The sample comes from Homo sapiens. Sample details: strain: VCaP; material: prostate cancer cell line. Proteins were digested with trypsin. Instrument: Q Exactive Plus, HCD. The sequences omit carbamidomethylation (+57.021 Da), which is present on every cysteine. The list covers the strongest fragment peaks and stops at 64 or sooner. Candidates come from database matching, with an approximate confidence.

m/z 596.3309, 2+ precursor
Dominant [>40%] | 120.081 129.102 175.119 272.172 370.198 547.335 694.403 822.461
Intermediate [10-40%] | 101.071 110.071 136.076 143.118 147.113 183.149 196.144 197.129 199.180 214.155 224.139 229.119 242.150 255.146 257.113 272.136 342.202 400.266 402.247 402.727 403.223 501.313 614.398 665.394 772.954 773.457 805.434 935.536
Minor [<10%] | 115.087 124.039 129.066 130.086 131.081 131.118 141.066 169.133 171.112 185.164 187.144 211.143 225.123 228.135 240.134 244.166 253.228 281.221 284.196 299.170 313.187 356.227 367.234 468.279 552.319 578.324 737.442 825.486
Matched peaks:
| m/z | ion |
|---|---|
| 175.119 | y1 +R |
| 272.172 | y2 +P |
| 400.266 | y3 +K |
| 547.335 | y4 +F |
| 694.403 | y5 +F |
| 822.461 | y6 +Q |
| 468.279 | y7(2+) +L |
| 257.113 | b2 +(+27.99)-DL |
| 370.198 | b3 +L |
| 255.146 | y2-17 |
| 805.434 | y6-17 |
| 403.223 | y6-17(2+) |
| 229.119 | a2 |
| 342.202 | a3 |
| 214.155 | int(LQ-28) |
| 242.150 | int(LQ) |
| 101.071 | imm(Q) |
| 120.081 | imm(F) |
Leading candidate: (+27.99)-DLLQFFKPR
Conf.: fairly confident, 90%
Modified residues: formylation on the N-terminus
Calculated monoisotopic mass: 1190.6448 Da
Precursor error: +2.1 ppm
Matched intensity: 55%
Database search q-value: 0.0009
From protein: Ubiquitin carboxyl-terminal hydrolase 7 (USP7, Q93009)
Observed mass: 1190.647 Da
Order not shown by the fragments: D1-L2